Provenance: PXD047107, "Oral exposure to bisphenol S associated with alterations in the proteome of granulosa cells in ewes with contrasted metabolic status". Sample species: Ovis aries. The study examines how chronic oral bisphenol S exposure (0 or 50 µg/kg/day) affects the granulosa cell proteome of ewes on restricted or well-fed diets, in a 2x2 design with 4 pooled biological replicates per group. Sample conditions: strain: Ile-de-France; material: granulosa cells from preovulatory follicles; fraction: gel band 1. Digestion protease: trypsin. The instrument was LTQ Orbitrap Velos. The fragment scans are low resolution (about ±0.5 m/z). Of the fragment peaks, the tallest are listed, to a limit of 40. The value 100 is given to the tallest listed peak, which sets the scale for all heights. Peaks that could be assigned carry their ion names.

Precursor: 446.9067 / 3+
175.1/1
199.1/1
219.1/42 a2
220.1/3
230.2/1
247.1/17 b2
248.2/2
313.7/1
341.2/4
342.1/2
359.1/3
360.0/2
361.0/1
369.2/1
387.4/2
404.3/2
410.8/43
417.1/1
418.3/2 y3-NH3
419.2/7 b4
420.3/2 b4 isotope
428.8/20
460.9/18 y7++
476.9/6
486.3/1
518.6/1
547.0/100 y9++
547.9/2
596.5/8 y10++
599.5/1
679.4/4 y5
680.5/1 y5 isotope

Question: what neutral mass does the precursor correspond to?
1337.698 Da; that is (m/z − 1.00728) times 3.

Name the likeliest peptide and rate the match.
{"FVGDIKEDLFR": 0.99}

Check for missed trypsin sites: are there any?
Yes, 1; the enzyme did not cut after K6.